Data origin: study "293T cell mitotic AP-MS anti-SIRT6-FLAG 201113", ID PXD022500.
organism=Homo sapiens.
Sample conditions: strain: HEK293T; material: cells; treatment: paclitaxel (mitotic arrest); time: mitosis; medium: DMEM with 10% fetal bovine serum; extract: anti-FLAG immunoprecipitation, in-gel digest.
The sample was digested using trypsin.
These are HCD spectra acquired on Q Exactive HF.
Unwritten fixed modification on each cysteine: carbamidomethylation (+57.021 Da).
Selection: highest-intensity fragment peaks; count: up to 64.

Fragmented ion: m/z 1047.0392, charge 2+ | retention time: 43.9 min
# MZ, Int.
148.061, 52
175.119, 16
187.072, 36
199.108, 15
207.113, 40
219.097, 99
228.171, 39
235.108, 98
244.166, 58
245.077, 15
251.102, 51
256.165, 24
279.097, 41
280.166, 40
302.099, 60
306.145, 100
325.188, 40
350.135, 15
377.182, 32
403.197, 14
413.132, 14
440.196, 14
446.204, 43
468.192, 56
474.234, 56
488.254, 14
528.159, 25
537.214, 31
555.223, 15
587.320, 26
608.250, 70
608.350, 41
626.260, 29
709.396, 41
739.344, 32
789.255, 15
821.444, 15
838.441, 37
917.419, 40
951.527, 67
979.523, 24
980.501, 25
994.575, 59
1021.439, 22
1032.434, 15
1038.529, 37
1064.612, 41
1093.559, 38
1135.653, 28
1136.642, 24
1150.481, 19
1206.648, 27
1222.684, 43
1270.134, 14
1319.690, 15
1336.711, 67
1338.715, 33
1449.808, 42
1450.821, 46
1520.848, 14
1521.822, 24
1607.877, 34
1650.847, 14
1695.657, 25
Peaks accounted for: 244.166 = y2 +PK, 608.350 = y5 +HNL, 709.396 = y6 +T, 838.441 = y7 +E, 951.527 = y8 +L, 1064.612 = y9 +I, 1135.653 = y10 +A, 1222.684 = y11 +S, 1336.711 = y12 +N, 1449.808 = y13 +L, 1520.848 = y14 +A, 1607.877 = y15 +S, 1319.690 = y12-NH3, 468.192 = b4-H2O, 555.223 = b5-H2O, 626.260 = b6-H2O, 739.344 = b7-H2O, 199.108 = a2, 1038.529 = precursor-NH3++, 325.188 = int NLP, 1450.821 = y13 13C
Peptide matches:
1. EPVCSALNSAILETHNLPK 99%
Modified residues: only the fixed ones
Elemental formula: C90H149N25O30S
Explained intensity: 35%
Backbone bonds with an ion: 12 of 18
Protein: Ran-binding protein 9 (RANBP9, Q96S59)
Protein positions: 675-693